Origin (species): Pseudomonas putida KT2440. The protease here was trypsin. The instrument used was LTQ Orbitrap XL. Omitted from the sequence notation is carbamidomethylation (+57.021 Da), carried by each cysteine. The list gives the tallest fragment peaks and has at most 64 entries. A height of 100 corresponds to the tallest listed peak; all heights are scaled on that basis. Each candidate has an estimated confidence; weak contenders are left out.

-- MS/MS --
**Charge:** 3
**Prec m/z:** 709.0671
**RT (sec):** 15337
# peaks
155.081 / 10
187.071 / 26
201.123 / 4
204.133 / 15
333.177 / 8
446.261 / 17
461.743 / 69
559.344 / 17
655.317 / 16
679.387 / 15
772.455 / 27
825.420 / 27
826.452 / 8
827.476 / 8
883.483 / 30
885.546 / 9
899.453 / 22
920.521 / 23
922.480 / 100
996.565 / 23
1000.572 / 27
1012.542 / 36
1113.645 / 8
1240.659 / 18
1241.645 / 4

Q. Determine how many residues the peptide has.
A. 20 amino acid residues.

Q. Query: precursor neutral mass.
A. 2124.179 Da, found by subtracting 1.00728 from the m/z and multiplying the difference by 3.

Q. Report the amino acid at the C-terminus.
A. It is lysine (K).

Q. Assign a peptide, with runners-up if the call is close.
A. GEVSVGRDVLIDINVILEGK, firm

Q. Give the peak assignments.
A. 1012.542 b_10, 1000.572 y_9, 772.455 y_7, 187.071 b_2, 920.521 y_17^2, 899.453 b_9, 1240.659 b_12, 446.261 y_4, 559.344 y_5, 204.133 y_2, 885.546 y_8, 333.177 y_3, 1113.645 y_10, 827.476 y_15^2

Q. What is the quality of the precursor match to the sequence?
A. A theoretical m/z of 709.0670 puts the error at +0.2 ppm.

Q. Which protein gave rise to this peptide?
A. Bifunctional protein GlmU (glmU, Q88BX6), residues 261 to 280.

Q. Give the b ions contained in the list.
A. b2, b9, b10 and b12.

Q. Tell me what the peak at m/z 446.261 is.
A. m/z 446.261 is assigned as y_4, that is, the last 4 residues (LEGK), charge 1+.